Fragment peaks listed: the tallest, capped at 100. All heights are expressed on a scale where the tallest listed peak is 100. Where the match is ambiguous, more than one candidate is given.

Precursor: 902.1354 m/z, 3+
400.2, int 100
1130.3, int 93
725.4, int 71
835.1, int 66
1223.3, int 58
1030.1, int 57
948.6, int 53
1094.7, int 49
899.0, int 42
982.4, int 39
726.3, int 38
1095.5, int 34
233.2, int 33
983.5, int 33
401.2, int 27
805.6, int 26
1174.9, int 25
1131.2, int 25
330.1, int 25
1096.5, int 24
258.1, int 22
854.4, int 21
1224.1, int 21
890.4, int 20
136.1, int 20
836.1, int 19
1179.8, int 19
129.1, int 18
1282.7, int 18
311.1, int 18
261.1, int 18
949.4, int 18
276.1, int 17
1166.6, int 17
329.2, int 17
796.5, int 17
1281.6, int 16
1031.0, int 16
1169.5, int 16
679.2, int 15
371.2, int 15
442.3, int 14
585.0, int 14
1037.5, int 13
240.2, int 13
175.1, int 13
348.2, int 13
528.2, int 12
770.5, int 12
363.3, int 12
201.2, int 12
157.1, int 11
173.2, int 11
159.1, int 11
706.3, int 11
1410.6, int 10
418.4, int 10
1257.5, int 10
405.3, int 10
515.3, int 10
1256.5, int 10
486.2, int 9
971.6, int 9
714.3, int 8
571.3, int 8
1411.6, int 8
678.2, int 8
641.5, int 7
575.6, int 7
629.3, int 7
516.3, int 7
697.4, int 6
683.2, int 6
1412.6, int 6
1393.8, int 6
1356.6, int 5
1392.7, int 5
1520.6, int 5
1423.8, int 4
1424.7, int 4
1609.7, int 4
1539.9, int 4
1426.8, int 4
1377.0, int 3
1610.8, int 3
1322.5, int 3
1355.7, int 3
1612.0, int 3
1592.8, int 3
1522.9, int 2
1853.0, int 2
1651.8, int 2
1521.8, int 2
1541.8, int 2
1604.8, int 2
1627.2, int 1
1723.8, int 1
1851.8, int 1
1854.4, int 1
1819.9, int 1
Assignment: EAGVEEQGRVLIEQAIEQPLDPQR
Certainty: confident
Other possibilities: none
Modifications: none; Molecular formula: C115H190N34O41; Monoisotopic mass: 2703.3828 Da; Matched intensity: 37%; Bond coverage: 14 of 23; Residues the ladder does not order: E1-G3, E6-V10, E17-Q18, P19-L20, P22-Q23
Marked peaks: 157.1 is y1-H2O | 175.1 is y1 | 258.1 is b3 | 329.2 is a4 | 363.3 is y6++ | 400.2 is y3 | 401.2 is y3 M+1 | 486.2 is b5 | 515.3 is y4 | 528.2 is b10++ | 585.0 is b11++ | 641.5 is b12++ | 706.3 is b13++ | 725.4 is y6 | 726.3 is y6 M+1 | 796.5 is b15-H2O++ | 805.6 is b15++ | 982.4 is y8 | 1030.1 is b19-H2O++ | 1037.5 is b10-H2O or y18-NH3++ | 1166.6 is y10 | 1174.9 is y20++ | 1256.5 is b23-H2O++ | 1281.6 is b12 | 1392.7 is b13-H2O | 1410.6 is b13 | 1411.6 is b13 M+1 | 1423.8 is y12 | 1424.7 is y12 M+1 | 1592.8 is b15-NH3 | 1609.7 is b15 | 1610.8 is b15 M+1

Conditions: The proteins underwent trypsin digestion. Which instrument and fragmentation? Orbitrap Fusion and HCD. Fragment m/z values are accurate only to about 0.5.